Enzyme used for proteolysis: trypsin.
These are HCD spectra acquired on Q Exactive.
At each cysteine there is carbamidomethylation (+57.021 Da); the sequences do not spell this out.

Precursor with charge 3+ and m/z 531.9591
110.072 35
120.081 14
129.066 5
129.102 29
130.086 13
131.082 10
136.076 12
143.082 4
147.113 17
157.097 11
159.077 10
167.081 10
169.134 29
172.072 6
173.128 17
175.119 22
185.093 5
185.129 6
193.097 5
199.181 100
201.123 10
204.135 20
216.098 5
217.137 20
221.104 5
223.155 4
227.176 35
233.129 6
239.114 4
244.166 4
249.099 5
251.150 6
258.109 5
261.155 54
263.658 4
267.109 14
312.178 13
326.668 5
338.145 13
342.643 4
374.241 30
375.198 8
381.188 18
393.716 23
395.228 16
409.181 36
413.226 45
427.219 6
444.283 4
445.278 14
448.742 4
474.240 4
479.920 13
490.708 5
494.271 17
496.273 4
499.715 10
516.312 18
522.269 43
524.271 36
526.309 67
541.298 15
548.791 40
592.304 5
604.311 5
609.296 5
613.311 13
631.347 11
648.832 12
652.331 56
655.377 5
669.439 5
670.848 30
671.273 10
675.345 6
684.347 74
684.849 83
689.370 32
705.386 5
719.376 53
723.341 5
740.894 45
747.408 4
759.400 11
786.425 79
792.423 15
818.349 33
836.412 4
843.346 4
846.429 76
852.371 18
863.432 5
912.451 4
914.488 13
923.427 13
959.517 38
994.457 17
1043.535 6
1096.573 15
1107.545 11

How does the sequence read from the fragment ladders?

Charge 3+ and m/z 531.9591 put the neutral mass of the precursor at 1592.855 Da.

y series (read from the C-terminus; start 19.018, water plus a proton):
y1 147.113: +128.095 = K
y2 204.135: +57.022 = G
y3 261.155: +57.020 = G
y4 374.241: +113.086 = L/I
y5 445.278: +71.037 = A
y6 516.312: +71.034 = A
y7 631.347: +115.035 = D
y8 759.400: +128.053 = Q
y9 846.429: +87.029 = S
y10 959.517: +113.088 = L/I
y11 1096.573: +137.056 = H
From the last y ion to the whole peptide (MH+): 497.29 = a gap, not read here

Together the steps give {497.29}HLSQDAALGGK, with each open stretch written as its mass. Read L as L or I.

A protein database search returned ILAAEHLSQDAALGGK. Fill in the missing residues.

ILAAE accounts for the 497.29 gap (calc. 497.285).
Calculated mass 1592.852 Da; observed 1592.855 Da.

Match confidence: firm, 99%
Peak identities: {"110.072": "H immonium", "129.102": "y1-H2O", "130.086": "y1-NH3", "131.082": "y3++", "147.113": "y1", "199.181": "a2", "204.135": "y2", "227.176": "b2", "258.109": "int(DAA)", "261.155": "y3", "338.145": "int(AEH)", "374.241": "y4", "409.181": "int(AAEH)", "445.278": "y5", "516.312": "y6", "548.791": "y11++", "604.311": "y12-H2O++", "613.311": "y12++", "631.347": "y7", "648.832": "y13++", "675.345": "y14-H2O++", "684.347": "y14++", "684.849": "y14++ 13C", "740.894": "y15++", "759.400": "y8", "846.429": "y9", "959.517": "y10", "1096.573": "y11"}